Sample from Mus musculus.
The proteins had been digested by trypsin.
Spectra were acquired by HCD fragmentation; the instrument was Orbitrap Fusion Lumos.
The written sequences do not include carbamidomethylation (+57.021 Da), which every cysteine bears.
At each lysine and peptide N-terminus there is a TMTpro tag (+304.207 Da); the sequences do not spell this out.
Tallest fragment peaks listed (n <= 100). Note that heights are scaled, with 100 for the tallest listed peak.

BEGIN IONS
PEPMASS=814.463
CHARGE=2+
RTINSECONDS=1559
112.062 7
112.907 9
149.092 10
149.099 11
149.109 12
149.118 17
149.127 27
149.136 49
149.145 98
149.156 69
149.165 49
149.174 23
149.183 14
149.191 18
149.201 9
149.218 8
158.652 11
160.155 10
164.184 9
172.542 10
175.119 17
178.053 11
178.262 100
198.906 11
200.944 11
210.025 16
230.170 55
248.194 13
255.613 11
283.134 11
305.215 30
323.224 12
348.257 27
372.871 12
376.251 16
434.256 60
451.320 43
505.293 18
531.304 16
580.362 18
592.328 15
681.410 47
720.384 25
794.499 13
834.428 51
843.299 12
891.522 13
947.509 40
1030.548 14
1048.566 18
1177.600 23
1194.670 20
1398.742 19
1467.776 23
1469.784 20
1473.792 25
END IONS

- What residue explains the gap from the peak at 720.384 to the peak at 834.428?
  The separation is 114.044, consistent with asparagine (N) at residue mass 114.043.

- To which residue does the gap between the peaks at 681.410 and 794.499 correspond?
  Spacing 113.089 -> leucine or isoleucine (L/I), residue mass 113.084.

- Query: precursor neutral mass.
  Using (m/z − 1.00728) × 2, the mass is 1626.911 Da.

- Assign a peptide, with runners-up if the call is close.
  1) EASQNITEK, probability 99%

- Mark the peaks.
  305.215  intact tag
434.256  b1
451.320  y1
505.293  b2
580.362  y2
592.328  b3
681.410  y3
720.384  b4
794.499  y4
834.428  b5
947.509  b6
1030.548  b7-H2O
1048.566  b7
1177.600  b8
1194.670  y8